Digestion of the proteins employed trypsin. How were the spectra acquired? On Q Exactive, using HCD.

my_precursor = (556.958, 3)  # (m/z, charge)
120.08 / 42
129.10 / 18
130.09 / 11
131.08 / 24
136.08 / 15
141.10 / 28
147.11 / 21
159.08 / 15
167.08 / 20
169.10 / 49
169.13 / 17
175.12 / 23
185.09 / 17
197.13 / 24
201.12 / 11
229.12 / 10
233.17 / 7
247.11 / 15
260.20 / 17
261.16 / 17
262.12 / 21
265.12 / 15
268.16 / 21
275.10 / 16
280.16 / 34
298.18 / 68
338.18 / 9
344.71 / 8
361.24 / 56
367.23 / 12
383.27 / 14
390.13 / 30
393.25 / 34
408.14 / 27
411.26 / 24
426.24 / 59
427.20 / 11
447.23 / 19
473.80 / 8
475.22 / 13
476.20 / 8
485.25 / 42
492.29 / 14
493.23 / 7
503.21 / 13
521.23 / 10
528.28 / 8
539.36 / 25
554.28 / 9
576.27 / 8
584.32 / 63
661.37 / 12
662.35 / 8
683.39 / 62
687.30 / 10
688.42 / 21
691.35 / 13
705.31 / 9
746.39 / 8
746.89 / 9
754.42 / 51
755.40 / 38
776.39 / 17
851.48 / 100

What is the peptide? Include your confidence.
EYDLPSLPAVVFYR
Probability correct: 0.99

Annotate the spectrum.
m/z 175.12: y1
m/z 338.18: y2
m/z 485.25: y3
m/z 584.32: y4
m/z 683.39: y5
m/z 754.42: y6
m/z 851.48: y7
m/z 426.24: y7(2+)
m/z 408.14: b3
m/z 521.23: b4
m/z 705.31: b6
m/z 275.10: b2-H2O
m/z 390.13: b3-H2O
m/z 503.21: b4-H2O
m/z 687.30: b6-H2O
m/z 265.12: a2
m/z 493.23: a4
m/z 141.10: internal-PA-CO
m/z 167.08: internal-PS-H2O
m/z 169.10: internal-PA
m/z 185.09: internal-PS
m/z 201.12: internal-SL
m/z 229.12: internal-DL
m/z 268.16: internal-PAV
m/z 280.16: internal-LPS-H2O
m/z 298.18: internal-LPS
m/z 367.23: internal-PAVV
m/z 411.26: internal-LPSL
m/z 120.08: immonium F
m/z 136.08: immonium Y